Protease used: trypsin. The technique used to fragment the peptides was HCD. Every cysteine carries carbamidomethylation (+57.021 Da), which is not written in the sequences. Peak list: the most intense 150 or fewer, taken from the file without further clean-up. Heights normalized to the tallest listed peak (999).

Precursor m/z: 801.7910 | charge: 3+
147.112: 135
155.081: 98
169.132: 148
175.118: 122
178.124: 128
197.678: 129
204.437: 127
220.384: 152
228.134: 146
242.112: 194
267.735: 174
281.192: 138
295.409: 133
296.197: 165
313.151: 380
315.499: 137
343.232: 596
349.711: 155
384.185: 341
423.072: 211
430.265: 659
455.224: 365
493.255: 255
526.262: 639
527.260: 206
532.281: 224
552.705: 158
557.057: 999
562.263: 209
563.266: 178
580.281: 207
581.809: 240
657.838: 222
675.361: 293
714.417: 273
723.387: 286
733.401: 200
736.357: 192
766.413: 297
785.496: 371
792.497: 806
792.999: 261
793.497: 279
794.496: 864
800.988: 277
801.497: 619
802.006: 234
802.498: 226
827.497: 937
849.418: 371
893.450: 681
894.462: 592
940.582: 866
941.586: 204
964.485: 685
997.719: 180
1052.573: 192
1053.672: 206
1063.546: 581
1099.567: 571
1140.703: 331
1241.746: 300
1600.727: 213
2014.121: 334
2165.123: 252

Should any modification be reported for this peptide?
Yes. Present: carbamylation on the N-terminus.

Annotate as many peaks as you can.
mz,ion
147.112,y1+
343.232,y3+
430.265,y4+
714.417,y7+
827.497,y8+
940.582,y9+
1053.672,y10+
1140.703,y11+
1241.746,y12+
493.255,b4+
580.281,b5+
964.485,b9+
1063.546,b10+
532.281,b10++
581.809,b11++
562.263,b5-H2O+
675.361,b6-H2O+
849.418,b8-H2O+
723.387,b14-H2O++
228.134,internal IN
242.112,internal GSP
296.197,internal PVV
941.586,y9+ iso1

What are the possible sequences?
(carb)-HQLASISSPVVTSLLINLGSPVK (0.99)

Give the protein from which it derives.
HEAT repeat-containing protein 1 (HEATR1, Q9H583), residues 910 to 932.

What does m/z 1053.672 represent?
The ion y10+ gives the peak at m/z 1053.672; it corresponds to the last 10 residues (LLINLGSPVK), charge 1+.

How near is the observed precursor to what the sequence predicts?
Calculation gives m/z 801.7917, hence an error of -0.9 ppm.

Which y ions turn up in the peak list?
y1, y3, y4, y7, y8, y9, y10, y11 and y12.